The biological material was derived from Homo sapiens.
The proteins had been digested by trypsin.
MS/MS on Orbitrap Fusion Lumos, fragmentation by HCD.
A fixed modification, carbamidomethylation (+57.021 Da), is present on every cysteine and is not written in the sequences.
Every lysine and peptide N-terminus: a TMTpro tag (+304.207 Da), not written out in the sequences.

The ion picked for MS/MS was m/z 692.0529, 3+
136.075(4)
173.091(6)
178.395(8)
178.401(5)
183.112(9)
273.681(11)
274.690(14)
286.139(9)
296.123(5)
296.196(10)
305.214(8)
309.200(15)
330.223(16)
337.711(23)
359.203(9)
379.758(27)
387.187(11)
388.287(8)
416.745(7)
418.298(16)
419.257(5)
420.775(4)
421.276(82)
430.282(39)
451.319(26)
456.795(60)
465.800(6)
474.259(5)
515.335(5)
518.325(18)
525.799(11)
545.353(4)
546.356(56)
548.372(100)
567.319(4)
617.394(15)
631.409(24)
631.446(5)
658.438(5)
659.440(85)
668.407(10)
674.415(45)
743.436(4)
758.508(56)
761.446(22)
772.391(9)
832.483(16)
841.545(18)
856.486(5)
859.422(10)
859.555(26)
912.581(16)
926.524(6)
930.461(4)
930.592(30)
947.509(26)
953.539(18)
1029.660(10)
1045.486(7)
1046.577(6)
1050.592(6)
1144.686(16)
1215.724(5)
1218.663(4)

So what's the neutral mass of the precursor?
Subtract 1.00728 from the m/z and multiply the result by 3: 2073.137 Da.

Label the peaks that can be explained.
451.319 [y1 +K], 548.372 [y2 +P], 274.690 [y2++], 772.391 [y4 +GS(+79.97)], 859.422 [y5 +S], 930.461 [y6 +A], 1045.486 [y7 +D], 418.298 [b1 +I], 546.356 [b2 +Q], 659.440 [b3 +I], 758.508 [b4 +V], 859.555 [b5 +T], 930.592 [b6 +A], 1029.660 [b7 +V], 1144.686 [b8 +D], 1215.724 [b9 +A], 617.394 [y3-H3PO4], 309.200 [y3-H3PO4++], 674.415 [y4-H3PO4], 337.711 [y4-H3PO4++], 761.446 [y5-H3PO4], 832.483 [y6-H3PO4], 416.745 [y6-H3PO4++], 947.509 [y7-H3PO4], 474.259 [y7-H3PO4++], 1046.577 [y8-H3PO4], 1218.663 [y10-H3PO4], 841.545 [b5-H2O], 912.581 [b6-H2O], 631.446 [a3], 173.091 [internal-TA], 286.139 [internal-AVD], 387.187 [internal-TAVD], 305.214 [whole tag]

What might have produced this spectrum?
IQIVTAVDASGS(+79.97)PK (0.99)

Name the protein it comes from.
Nuclear receptor subfamily 2 group C member 2 (NR2C2, P49116), residues 35 to 48.

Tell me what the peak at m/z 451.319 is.
Peak m/z 451.319 -> y1: the last residue (K), charge 1+.